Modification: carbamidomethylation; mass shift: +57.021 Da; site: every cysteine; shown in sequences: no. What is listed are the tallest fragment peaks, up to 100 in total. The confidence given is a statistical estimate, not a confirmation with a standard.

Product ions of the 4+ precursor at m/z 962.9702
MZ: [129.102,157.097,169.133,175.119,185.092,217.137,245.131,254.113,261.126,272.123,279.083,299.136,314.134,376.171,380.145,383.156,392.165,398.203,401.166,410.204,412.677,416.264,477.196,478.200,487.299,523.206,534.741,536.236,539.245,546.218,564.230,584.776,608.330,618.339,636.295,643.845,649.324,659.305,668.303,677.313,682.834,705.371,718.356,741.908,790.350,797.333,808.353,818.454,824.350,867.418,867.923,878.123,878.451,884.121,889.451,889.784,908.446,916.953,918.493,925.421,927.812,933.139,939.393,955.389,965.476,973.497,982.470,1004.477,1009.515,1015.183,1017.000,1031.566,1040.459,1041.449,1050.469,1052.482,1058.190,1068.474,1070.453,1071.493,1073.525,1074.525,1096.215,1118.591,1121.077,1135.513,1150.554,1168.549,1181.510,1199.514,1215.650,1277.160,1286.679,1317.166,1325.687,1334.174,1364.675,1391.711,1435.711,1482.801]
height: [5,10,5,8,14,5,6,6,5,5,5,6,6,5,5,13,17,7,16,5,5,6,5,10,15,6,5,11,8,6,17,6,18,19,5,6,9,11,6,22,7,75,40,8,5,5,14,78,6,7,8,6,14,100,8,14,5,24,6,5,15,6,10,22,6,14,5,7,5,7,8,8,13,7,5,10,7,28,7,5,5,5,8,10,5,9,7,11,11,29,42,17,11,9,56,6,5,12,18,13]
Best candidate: SPSEYLMM(ox)LMPPSQEEEKDKPVAPSNVLSMAQLR
How sure: uncertain, 60%
Lower-ranked matches: SPSEYLM(ox)MLMPPSQEEEKDKPVAPSNVLSMAQLR [uncertain, 40%]
Same sequence; the site is what is uncertain.
Protein's organism: Homo sapiens
Precursor neutral mass: 3847.852 Da
Ions assigned, taking the likeliest candidate: {"175.119": "y1", "416.264": "y3", "487.299": "y4", "618.339": "y5", "705.371": "y6", "818.454": "y7", "1031.566": "y9", "1118.591": "y10", "1215.650": "y11", "608.330": "y11²⁺", "1286.679": "y12", "643.845": "y12²⁺", "1482.801": "y14", "741.908": "y14²⁺", "1121.077": "y20²⁺", "1277.160": "y23²⁺", "1325.687": "y24²⁺", "884.121": "y24³⁺", "1058.190": "y28³⁺", "916.953": "y32⁴⁺", "185.092": "b2", "272.123": "b3", "401.166": "b4", "564.230": "b5", "677.313": "b6", "808.353": "b7", "955.389": "b8", "1068.474": "b9", "1199.514": "b10", "1317.166": "y24-NH3²⁺", "254.113": "b3-H2O", "383.156": "b4-H2O", "546.218": "b5-H2O", "659.305": "b6-H2O", "790.350": "b7-H2O", "1004.477": "b9-CH4SO", "1050.469": "b9-H2O", "1135.513": "b10-CH4SO", "1181.510": "b10-H2O", "157.097": "a2", "536.236": "a5", "217.137": "internal-LM-CO", "245.131": "internal-LM", "261.126": "internal-M(ox)L", "279.083": "internal-MM(ox)", "299.136": "internal-PSN", "314.134": "internal-PSE", "380.145": "internal-SEY", "392.165": "internal-LMM(ox)", "398.203": "internal-PSNV", "410.204": "internal-PPSQ", "477.196": "internal-PSEY", "523.206": "internal-MM(ox)LM", "539.245": "internal-PPSQE"}

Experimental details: Sample: Homo sapiens. Digestion was done with trypsin. The fragmentation method was HCD.